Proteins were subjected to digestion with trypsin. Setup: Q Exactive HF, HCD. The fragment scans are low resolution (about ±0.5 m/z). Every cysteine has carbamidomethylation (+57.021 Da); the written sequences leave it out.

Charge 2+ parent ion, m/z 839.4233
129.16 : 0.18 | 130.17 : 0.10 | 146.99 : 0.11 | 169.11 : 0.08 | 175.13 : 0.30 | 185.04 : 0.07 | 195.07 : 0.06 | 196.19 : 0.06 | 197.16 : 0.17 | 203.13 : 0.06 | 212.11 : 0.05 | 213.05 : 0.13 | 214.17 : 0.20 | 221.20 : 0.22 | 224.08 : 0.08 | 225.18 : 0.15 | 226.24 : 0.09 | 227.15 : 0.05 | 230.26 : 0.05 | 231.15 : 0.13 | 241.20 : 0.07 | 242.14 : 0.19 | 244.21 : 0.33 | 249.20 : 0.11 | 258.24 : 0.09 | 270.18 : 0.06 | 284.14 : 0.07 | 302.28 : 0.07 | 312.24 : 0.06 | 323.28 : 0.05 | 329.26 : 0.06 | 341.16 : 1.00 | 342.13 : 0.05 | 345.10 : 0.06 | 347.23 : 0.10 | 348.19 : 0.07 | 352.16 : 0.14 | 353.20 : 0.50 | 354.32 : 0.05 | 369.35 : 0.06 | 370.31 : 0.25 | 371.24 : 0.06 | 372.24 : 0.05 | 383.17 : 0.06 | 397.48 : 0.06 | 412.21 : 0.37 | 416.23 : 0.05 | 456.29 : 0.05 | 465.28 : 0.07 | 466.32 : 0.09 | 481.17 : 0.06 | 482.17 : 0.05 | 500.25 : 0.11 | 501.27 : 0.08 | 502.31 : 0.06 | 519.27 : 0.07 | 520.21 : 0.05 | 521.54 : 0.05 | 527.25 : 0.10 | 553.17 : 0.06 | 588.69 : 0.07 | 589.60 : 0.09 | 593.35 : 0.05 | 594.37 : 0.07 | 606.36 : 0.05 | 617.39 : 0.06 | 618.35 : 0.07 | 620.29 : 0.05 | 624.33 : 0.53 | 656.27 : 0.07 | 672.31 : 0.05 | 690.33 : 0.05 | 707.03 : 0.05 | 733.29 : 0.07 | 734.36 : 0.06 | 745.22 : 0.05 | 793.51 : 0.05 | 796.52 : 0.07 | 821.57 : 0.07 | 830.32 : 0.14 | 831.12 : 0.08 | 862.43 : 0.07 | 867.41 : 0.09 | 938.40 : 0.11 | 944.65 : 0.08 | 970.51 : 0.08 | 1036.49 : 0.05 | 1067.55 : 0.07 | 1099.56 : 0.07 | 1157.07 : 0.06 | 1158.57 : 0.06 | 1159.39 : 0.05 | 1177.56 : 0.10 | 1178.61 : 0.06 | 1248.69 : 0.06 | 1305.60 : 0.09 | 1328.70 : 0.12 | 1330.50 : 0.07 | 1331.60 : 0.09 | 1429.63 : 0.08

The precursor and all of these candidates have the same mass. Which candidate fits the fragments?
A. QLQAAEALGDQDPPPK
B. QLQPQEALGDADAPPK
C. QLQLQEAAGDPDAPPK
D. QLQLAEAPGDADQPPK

QLQLQEAAGDPDAPPK (C).

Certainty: very strong
Annotated peaks:
m/z 129.16: y1-18
m/z 146.99: y1
m/z 214.17: a2
m/z 224.08: b2-18
m/z 225.18: b2-17
m/z 242.14: b2
m/z 244.21: y2
m/z 341.16: y3
m/z 352.16: b3-18
m/z 353.20: b3-17
m/z 354.32: b3-17 isotope
m/z 370.31: b3
m/z 371.24: b3 isotope
m/z 412.21: y4
m/z 465.28: b4-18
m/z 466.32: b4-17
m/z 527.25: y5
m/z 593.35: b5-18
m/z 594.37: b5-17
m/z 606.36: y6-18
m/z 624.33: y6
m/z 793.51: b7-18
m/z 830.32: precursor-18(2+)
m/z 867.41: y9
m/z 938.40: y10
m/z 1036.49: b10-18
m/z 1067.55: y11
m/z 1177.56: y12-18
m/z 1178.61: y12-18 isotope